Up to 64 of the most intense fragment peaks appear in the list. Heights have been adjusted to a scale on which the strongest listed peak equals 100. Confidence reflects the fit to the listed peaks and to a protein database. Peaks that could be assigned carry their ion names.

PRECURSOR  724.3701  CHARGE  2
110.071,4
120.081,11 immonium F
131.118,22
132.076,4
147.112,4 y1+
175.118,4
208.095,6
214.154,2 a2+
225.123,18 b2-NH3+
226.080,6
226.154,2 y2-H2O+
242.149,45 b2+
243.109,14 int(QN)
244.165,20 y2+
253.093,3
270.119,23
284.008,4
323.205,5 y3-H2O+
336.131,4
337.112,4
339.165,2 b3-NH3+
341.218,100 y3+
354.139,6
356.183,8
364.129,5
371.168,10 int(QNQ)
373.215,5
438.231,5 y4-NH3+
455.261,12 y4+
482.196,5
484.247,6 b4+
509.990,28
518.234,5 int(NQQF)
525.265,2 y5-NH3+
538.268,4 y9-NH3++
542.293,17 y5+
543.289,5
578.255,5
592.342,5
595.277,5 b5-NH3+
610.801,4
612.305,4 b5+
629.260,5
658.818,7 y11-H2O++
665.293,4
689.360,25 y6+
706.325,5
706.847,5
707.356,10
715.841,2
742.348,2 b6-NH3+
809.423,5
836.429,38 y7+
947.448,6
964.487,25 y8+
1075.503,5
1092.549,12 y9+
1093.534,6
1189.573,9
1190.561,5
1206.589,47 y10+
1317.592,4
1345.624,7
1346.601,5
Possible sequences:
* LQNQQFFSNPPK (prob. 99%)
Formula: C66H98N18O19; Mass error: +0.1 ppm; Bonds covered: 10 of 11; Species: Homo sapiens; Neutral mass: 1446.726 Da

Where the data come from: organism=Homo sapiens. Fragmentation used: HCD.